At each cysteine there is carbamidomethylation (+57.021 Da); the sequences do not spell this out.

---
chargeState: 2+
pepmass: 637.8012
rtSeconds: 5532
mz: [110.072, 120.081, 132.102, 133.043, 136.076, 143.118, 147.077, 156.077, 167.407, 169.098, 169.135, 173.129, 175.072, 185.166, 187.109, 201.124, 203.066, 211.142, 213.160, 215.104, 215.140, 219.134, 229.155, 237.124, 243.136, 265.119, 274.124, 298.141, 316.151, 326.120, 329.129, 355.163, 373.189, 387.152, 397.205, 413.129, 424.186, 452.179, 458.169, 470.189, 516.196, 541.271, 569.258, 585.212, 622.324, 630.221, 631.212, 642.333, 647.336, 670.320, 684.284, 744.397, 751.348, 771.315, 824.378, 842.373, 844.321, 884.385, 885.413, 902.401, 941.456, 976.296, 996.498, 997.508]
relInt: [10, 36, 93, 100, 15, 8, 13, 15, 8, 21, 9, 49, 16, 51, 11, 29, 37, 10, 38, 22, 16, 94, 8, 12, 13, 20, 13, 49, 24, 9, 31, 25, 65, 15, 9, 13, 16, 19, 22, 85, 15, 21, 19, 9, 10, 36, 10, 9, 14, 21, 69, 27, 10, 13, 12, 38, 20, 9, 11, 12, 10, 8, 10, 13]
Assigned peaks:
m/z 132.102: y1
m/z 133.043: imm. C(cam)
m/z 185.166: a2
m/z 201.124: y2-H2O
m/z 213.160: b2
m/z 219.134: y2
m/z 298.141: PAE internal
m/z 316.151: y3-H2O
m/z 329.129: CPA internal
m/z 355.163: PAEG internal
m/z 373.189: b3
m/z 387.152: GDVD internal
m/z 458.169: CPAE internal
m/z 470.189: PAEGD internal
m/z 569.258: PAEGDV internal
m/z 642.333: a6
m/z 670.320: b6
m/z 842.373: b8
m/z 902.401: y9
Possible sequences:
#1 VLCPAEGDVDSI - 99%
Modified residues: only the fixed ones
Molecular formula: C53H87N13O21S
Calculated mass: 1273.5860 Da
Backbone bonds with an ion: 6 of 11
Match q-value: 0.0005
Source protein: Catechol O-methyltransferase domain-containing protein 1 isoform X1 (LOC101884692, A0AC58GZK0)
Protein positions: 213-224
Species: Danio rerio
Order not fixed by the main ion series: V1-L2, P4-E6, G7-D8, V9-D10

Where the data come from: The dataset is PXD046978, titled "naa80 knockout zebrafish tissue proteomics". Organism: Danio rerio. The sample: material: gut; genotype: wild type. Proteolysis: trypsin. Precursors were fragmented using HCD; instrument: Orbitrap Exploris 480.